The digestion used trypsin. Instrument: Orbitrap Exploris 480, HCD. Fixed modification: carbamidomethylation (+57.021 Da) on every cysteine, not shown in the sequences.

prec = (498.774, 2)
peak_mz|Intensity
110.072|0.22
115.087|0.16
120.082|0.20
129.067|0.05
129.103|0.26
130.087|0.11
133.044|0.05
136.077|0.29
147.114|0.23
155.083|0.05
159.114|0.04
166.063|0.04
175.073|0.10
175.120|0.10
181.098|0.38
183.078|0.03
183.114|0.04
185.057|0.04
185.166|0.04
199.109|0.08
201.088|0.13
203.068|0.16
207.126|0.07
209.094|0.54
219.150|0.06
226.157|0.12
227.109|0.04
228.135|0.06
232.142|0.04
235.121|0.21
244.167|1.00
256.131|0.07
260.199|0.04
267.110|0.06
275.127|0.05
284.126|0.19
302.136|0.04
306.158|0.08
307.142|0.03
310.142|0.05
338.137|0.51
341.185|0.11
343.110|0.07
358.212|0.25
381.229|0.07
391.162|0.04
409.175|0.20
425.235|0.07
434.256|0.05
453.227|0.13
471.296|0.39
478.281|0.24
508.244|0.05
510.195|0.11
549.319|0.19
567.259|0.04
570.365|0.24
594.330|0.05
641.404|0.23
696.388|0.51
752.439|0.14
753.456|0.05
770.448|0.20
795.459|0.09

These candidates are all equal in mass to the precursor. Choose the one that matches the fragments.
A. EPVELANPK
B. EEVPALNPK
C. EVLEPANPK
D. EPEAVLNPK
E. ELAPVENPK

D, namely EPEAVLNPK. Matched fragment ions of the b and y series: 5 for A, 5 for B, 4 for C, 8 for D and 4 for E.

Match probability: 0.99
Fragment ions: 129.103 is y1-H2O; 130.087 is y1-NH3; 147.114 is y1; 183.078 is internal EA-H2O; 199.109 is a2; 201.088 is internal EA; 209.094 is b2-H2O; 226.157 is y2-H2O; 228.135 is internal LN; 244.167 is y2; 338.137 is b3-H2O; 341.185 is y3-NH3; 358.212 is y3; 409.175 is b4-H2O; 434.256 is y8²⁺; 471.296 is y4; 508.244 is b5-H2O; 570.365 is y5; 641.404 is y6; 752.439 is y7-H2O; 770.448 is y7
Looks chimeric with: DSVFAPHPK, 2+, precursor 499.26. Ions: 203.068 is b2; 302.136 is b3; 381.229 is y3; 478.281 is y4; 549.319 is y5; 696.388 is y6; 795.459 is y7